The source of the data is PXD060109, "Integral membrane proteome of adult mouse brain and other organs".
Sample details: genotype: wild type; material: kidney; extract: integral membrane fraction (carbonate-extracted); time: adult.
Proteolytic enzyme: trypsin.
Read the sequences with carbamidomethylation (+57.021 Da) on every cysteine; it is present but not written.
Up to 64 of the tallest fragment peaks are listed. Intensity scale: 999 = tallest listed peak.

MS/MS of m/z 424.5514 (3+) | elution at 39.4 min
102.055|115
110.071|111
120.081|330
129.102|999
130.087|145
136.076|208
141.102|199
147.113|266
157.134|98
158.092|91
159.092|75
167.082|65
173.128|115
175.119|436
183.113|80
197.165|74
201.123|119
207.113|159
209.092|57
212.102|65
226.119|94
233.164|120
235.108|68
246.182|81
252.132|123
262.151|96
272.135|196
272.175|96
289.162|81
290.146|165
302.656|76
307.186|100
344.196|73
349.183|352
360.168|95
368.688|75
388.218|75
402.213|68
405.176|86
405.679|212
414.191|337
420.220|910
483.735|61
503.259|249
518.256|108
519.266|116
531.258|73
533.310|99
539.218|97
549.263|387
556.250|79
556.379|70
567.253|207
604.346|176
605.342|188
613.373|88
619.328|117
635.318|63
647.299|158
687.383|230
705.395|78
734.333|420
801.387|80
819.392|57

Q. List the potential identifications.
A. KLFSGATM(ox)ASSR (secure, 99%)

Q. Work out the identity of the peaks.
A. 420.220 = y4, 175.119 = y1, 549.263 = b11++, 349.183 = y3, 120.081 = imm F, 503.259 = y5-CH4SO, 687.383 = b7-H2O, 567.253 = y5, 604.346 = b6, 533.310 = b5, 262.151 = y2, 158.092 = y1-NH3, 705.395 = b7, 344.196 = b7-H2O++, 402.213 = y4-H2O, 819.392 = y9-CH4SO

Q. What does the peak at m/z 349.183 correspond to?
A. Peak at m/z 349.183, assigned y3: the last 3 residues (SSR), charge 1+.

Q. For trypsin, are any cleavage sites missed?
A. The peptide has 1, after K1.